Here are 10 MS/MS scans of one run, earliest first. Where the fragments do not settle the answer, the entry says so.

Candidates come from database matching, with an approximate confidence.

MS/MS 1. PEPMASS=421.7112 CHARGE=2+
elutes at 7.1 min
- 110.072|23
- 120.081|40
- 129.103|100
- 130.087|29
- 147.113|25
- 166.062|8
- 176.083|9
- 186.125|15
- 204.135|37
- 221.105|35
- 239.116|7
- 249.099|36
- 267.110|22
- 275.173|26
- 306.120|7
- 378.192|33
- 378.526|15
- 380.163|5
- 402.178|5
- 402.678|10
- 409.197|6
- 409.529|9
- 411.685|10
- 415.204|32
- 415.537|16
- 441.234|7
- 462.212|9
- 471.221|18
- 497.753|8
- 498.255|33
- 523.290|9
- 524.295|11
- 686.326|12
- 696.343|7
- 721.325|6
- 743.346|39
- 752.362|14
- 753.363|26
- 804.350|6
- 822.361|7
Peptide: VGGGDNAPR
Certainty: probable
Not ruled out: none close
Backbone bonds with an ion: 2 of 8
Precursor neutral mass: 841.408 Da
Explained peaks:
- 686.326: y7
- 743.346: y8
- 129.103: a2
- 186.125: a3

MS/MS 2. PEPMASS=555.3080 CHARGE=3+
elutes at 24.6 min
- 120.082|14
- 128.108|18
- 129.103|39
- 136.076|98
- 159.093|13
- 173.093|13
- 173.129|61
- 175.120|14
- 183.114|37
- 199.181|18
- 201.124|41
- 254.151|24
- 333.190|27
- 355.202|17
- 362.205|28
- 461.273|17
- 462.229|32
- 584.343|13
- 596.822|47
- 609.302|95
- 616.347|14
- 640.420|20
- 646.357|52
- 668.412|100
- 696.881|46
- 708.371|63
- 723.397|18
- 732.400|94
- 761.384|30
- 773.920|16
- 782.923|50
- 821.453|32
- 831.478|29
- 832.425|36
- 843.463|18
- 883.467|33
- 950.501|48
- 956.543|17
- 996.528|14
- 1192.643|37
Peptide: VTATVGGKEIVFETGR
Certainty: confident
Not ruled out: none close
Backbone bonds with an ion: 12 of 15
Precursor neutral mass: 1662.902 Da
Explained peaks:
- 175.120: y1
- 333.190: y3
- 462.229: y4
- 609.302: y5
- 708.371: y6
- 821.453: y7
- 950.501: y8
- 1192.643: y11
- 596.822: y11++
- 646.357: y12++
- 696.881: y13++
- 732.400: y14++
- 782.923: y15++
- 201.124: b2
- 843.463: b9
- 956.543: b10
- 723.397: y14-H2O++
- 773.920: y15-H2O++
- 183.114: b2-H2O
- 254.151: b3-H2O
- 355.202: b4-H2O
- 173.129: a2
- 173.093: int TA
- 120.082: immonium F

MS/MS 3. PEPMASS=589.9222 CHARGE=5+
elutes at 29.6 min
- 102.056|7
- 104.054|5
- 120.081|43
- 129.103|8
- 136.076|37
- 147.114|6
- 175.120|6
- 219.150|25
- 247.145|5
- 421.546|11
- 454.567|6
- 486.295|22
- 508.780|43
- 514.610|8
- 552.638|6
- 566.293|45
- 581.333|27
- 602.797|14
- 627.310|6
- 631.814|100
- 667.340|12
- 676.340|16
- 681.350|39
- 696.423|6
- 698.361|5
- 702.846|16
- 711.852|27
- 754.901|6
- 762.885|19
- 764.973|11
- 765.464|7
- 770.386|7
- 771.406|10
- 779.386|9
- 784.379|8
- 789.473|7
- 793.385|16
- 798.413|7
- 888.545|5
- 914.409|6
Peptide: FVALAHGYEGDEQGLLKHGLNPIPIEK
Certainty: possible
Not ruled out: none close
Precursor neutral mass: 2944.575 Da
Explained peaks:
- 147.114: y1
- 486.295: y4
- 764.973: y14++
- 247.145: b2
- 129.103: y1-H2O
- 219.150: a2
- 102.056: immonium E
- 120.081: immonium F
- 136.076: immonium Y

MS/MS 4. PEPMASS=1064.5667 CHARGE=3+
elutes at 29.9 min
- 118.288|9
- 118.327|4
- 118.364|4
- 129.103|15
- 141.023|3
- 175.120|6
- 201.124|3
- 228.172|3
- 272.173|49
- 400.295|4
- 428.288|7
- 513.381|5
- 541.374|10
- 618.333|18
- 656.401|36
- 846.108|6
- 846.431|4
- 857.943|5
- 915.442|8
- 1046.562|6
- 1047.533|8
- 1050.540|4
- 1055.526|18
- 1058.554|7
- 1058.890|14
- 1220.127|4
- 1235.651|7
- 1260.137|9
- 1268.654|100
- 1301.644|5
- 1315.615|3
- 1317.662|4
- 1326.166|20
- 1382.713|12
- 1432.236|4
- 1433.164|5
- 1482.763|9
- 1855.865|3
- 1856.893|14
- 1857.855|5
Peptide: KVTVLDPGGTTFLVGEQVDKGEFRVENTR
Certainty: probable
Not ruled out: none close
Backbone bonds with an ion: 9 of 28
Precursor neutral mass: 3190.678 Da
Explained peaks:
- 175.120: y1
- 1050.540: y8
- 1235.651: y10
- 618.333: y10++
- 1220.127: y22++
- 1268.654: y23++
- 1326.166: y24++
- 1382.713: y25++
- 1432.236: y26++
- 1482.763: y27++
- 228.172: b2
- 428.288: b4
- 541.374: b5
- 656.401: b6
- 1260.137: y23-NH3++
- 1317.662: y24-NH3++
- 400.295: a4
- 513.381: a5
- 1058.554: p-H2O+++
- 1058.890: p-NH3+++
- 201.124: int VT

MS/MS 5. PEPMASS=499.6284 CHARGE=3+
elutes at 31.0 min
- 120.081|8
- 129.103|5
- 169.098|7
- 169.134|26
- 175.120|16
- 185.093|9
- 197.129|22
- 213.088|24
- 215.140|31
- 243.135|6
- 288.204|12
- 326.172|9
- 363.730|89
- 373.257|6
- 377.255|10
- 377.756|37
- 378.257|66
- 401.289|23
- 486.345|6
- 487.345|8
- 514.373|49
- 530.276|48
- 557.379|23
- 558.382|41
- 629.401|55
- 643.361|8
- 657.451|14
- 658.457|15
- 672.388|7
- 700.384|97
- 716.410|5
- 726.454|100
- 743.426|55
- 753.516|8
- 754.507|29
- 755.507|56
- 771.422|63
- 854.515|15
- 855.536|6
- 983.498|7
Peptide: RLMELGAPDIIIR
Certainty: confident
Not ruled out: none close
Backbone bonds with an ion: 9 of 12
Precursor neutral mass: 1495.863 Da
Explained peaks:
- 175.120: y1
- 288.204: y2
- 401.289: y3
- 514.373: y4
- 629.401: y5
- 726.454: y6
- 363.730: y6++
- 854.515: y8
- 530.276: b4
- 643.361: b5
- 700.384: b6
- 771.422: b7
- 983.498: b9
- 672.388: a6
- 743.426: a7
- 169.098: int AP
- 185.093: int PD-CO
- 213.088: int PD
- 215.140: int EL-CO
- 243.135: int EL
- 326.172: int PDI

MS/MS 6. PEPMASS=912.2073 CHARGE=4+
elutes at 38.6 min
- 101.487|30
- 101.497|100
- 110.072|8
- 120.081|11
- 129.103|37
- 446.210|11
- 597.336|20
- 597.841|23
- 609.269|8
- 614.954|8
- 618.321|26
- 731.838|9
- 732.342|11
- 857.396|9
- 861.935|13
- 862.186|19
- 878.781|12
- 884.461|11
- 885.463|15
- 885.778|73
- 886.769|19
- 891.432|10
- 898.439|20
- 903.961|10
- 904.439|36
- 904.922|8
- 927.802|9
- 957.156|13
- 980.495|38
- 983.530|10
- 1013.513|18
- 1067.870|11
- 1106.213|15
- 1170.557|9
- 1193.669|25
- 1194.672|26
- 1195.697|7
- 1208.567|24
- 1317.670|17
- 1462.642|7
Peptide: AMKDYVASFPYAAIARDQLAHGVAELSTHDNQR
Certainty: possible
Not ruled out: none close
Precursor neutral mass: 3644.800 Da
Explained peaks:
- 857.396: y7
- 1170.557: y10
- 732.342: y13++
- 446.210: b4
- 609.269: b5
- 110.072: immonium H
- 120.081: immonium F

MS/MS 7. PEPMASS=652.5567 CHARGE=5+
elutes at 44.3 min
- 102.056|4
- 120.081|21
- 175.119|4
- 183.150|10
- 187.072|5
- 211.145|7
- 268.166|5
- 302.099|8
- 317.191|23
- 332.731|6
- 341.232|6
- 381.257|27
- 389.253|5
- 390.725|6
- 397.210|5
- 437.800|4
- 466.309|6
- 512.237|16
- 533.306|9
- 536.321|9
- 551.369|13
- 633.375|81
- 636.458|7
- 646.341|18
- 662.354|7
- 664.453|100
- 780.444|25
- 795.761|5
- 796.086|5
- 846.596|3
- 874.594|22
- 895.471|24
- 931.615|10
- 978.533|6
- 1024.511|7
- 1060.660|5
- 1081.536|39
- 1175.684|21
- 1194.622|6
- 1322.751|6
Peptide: ALLERERDAALATFLEGVKEGDVLEGTVTR
Certainty: possible
Not ruled out: none close
Precursor neutral mass: 3257.747 Da
Explained peaks:
- 175.119: y1
- 533.306: y5
- 662.354: y6
- 978.533: b18++
- 795.761: b22+++
- 102.056: immonium E
- 120.081: immonium F
Apparently also in the isolation window: ALRPILPLGEDFPFTLR, charge 3, m/z 652.38; its peaks: b3 341.232, y3 389.253, y4 536.321, b5 551.369, y5 633.375, b6 664.453, y6 780.444, b8 874.594, y7 895.471, b9 931.615, y8 1024.511, b10 1060.660, y9 1081.536, b11 1175.684, y10 1194.622, b12 1322.751

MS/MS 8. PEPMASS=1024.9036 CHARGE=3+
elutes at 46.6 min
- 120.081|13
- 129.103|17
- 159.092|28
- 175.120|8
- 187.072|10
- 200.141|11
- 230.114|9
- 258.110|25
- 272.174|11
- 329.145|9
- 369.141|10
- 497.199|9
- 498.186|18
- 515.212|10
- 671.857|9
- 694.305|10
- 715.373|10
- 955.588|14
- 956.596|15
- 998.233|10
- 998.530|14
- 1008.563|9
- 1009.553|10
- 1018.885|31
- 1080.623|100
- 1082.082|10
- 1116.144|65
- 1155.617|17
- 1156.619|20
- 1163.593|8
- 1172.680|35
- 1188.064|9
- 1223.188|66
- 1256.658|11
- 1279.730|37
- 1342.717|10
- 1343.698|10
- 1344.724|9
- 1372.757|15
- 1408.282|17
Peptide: QEAGEITLAPEVFEVEVRPEILHLVVR
Certainty: probable
Not ruled out: none close
Backbone bonds with an ion: 8 of 26
Precursor neutral mass: 3071.689 Da
Explained peaks:
- 175.120: y1
- 1080.623: y18++
- 1116.144: y19++
- 1172.680: y20++
- 1223.188: y21++
- 1279.730: y22++
- 1372.757: y24++
- 1408.282: y25++
- 258.110: b2
- 329.145: b3
- 515.212: b5
- 369.141: b4-NH3
- 497.199: b5-H2O
- 498.186: b5-NH3
- 230.114: a2
- 1018.885: p-H2O+++
- 187.072: int GE
- 120.081: immonium F

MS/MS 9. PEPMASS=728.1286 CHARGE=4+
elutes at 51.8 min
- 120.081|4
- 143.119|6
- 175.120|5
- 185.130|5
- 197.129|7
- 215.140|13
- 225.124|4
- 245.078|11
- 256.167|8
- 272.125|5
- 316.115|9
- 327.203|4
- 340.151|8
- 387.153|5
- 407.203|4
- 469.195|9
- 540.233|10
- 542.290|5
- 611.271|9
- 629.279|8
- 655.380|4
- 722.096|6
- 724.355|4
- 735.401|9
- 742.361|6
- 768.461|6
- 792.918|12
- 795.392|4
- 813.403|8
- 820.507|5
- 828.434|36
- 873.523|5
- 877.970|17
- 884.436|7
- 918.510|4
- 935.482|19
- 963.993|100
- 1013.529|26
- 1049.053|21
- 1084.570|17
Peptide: ELDEAALAAVGDVADESERTVLLMVHR
Certainty: confident
Not ruled out: none close
Backbone bonds with an ion: 14 of 26
Precursor neutral mass: 2908.485 Da
Explained peaks:
- 175.120: y1
- 542.290: y4
- 655.380: y5
- 768.461: y6
- 735.401: y12++
- 792.918: y13++
- 828.434: y14++
- 877.970: y15++
- 935.482: y16++
- 963.993: y17++
- 1013.529: y18++
- 1049.053: y19++
- 1084.570: y20++
- 629.279: b6
- 742.361: b7
- 813.403: b8
- 884.436: b9
- 225.124: b2-H2O
- 340.151: b3-H2O
- 469.195: b4-H2O
- 540.233: b5-H2O
- 611.271: b6-H2O
- 724.355: b7-H2O
- 795.392: b8-H2O
- 215.140: a2
- 185.130: int AL
- 245.078: int DE
- 256.167: int AAL
- 272.125: int EAA
- 316.115: int DEA
- 327.203: int AALA
- 387.153: int DEAA

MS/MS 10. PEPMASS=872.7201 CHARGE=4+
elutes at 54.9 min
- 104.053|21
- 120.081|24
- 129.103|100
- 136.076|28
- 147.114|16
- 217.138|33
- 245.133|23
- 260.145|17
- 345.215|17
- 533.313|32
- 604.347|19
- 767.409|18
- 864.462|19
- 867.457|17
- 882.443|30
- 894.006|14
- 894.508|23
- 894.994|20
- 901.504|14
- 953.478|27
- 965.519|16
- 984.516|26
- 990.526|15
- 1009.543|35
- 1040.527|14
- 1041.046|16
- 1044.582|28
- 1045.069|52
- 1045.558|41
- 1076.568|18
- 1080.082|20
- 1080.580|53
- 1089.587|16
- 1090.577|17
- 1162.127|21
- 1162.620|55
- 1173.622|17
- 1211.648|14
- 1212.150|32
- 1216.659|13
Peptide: MLLSATTSIHDLVTSHPYLIEVLADYAPAFAK
Certainty: probable
Not ruled out: none close
Backbone bonds with an ion: 10 of 31
Precursor neutral mass: 3486.851 Da
Explained peaks:
- 147.114: y1
- 533.313: y5
- 604.347: y6
- 767.409: y7
- 882.443: y8
- 953.478: y9
- 245.133: b2
- 984.516: b18++
- 1041.046: b19++
- 1211.648: b22++
- 129.103: y1-H2O
- 217.138: a2
- 104.053: immonium M
- 120.081: immonium F
- 136.076: immonium Y
- 1212.150: b22++ isotope

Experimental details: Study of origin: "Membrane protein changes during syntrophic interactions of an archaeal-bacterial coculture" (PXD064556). Species listed for the study: Nitratidesulfovibrio vulgaris str. Hildenborough and Methanococcus maripaludis S2. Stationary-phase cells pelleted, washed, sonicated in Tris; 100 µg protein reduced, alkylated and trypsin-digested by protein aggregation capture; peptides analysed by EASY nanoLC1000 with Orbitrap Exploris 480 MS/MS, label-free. The sample: material: whole cells; medium: CCMA medium, anaerobic, 37 °C; time: stationary phase. Peptides were generated by digestion with trypsin. Setup: Orbitrap Exploris 480, HCD.